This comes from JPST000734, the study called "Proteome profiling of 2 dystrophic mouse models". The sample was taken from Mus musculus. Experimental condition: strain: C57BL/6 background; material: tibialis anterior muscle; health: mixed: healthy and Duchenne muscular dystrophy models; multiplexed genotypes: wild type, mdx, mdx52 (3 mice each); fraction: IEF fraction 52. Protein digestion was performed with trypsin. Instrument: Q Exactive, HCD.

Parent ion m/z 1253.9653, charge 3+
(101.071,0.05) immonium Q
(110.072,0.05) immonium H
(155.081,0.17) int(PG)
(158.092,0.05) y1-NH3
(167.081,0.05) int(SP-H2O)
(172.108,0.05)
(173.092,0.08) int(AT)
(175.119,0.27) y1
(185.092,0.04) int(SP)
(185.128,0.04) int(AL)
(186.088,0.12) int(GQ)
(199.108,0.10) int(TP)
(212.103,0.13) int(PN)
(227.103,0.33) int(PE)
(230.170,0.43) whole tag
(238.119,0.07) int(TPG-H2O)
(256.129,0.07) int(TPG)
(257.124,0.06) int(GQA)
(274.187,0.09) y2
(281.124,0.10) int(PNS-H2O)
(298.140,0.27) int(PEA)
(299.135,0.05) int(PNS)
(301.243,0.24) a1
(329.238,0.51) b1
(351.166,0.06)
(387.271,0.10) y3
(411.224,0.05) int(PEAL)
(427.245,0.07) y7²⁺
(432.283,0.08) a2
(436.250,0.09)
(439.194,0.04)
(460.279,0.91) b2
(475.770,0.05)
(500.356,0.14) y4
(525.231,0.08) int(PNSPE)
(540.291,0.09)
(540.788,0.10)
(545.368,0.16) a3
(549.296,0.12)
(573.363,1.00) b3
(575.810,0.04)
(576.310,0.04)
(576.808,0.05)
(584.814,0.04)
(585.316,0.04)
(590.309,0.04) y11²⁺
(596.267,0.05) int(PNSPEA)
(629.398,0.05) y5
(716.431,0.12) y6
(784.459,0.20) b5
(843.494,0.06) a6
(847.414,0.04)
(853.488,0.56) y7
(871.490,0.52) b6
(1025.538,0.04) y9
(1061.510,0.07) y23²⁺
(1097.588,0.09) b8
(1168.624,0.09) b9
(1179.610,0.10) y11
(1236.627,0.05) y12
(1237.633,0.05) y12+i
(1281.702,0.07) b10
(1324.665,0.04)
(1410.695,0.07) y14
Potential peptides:
#1 [TMT6plex]-VMLPNSPEALGQATPGTSSGPGASSGPGGDHSELIVR, probability 0.99
PTMs: a TMT 6/10/11-plex tag on the N-terminus; Chemical formula: C156[13C]4H260N45[15N]O56S; Calculated mass: 3758.8737 Da; Error: +0.1 ppm; Share of listed intensity explained: 90%; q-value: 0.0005; Source protein: Elongation factor 1-delta (Eef1d, Q91VK2); Protein positions: 42-78; Neutral mass: 3758.874 Da